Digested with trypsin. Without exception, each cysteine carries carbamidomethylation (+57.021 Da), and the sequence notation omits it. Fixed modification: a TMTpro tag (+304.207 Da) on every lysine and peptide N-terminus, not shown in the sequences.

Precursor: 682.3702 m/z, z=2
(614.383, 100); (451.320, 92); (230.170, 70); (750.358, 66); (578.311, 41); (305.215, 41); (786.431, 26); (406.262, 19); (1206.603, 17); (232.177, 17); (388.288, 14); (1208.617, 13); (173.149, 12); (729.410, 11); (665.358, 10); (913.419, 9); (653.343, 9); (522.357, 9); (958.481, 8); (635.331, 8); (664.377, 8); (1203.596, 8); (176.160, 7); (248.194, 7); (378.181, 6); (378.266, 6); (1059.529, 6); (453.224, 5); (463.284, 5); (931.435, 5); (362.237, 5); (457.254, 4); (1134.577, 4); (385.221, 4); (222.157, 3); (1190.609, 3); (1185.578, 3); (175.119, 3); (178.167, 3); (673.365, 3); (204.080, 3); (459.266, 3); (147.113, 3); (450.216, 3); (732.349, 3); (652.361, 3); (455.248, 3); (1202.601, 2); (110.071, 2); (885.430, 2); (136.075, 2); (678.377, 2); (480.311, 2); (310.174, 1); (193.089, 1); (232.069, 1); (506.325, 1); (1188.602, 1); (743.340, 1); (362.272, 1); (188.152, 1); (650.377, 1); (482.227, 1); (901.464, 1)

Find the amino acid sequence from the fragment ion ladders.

From precursor m/z 682.3702 and charge 2+, the neutral mass comes to 1362.726 Da.

From the C-terminus, the y series, with water plus one proton (19.018) as its origin:
y1 451.320: +432.302 = K(+304.21)
y2 614.383: +163.063 = Y
y3 729.410: +115.027 = D
y4 786.431: +57.021 = G
Last y ion to MH+: 577.30 = possibly C(+57.02) + L/I, or S + W, after taking off the terminal +304.21

b ions: N-terminus first, starting mass one proton (1.007):
b1 362.237: +361.230 = G with the terminal +304.21
b3 578.311: +216.074 = possibly D + T, or E + S
b4 635.331: +57.020 = G
b5 750.358: +115.027 = D
b6 913.419: +163.061 = Y
Remainder from the last b ion to MH+ minus water: 432.30 = K(+304.21)

Reading, N- to C-terminus: G<216.074>GDYK (unresolved stretches are given as masses).

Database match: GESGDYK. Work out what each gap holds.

The gap of 216.074 is ES, calculated 216.075.
Whole peptide: calculated 1362.728 Da, measured 1362.726.

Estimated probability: 95%
Peak assignments: 451.320 y1 | 614.383 y2 | 729.410 y3 | 786.431 y4 | 362.237 b1 | 578.311 b3 | 635.331 b4 | 750.358 b5 | 913.419 b6 | 732.349 b5-H2O | 463.284 a2 | 885.430 a6 | 673.365 prec-H2O²⁺ | 136.075 immonium Y | 305.215 cleaved tag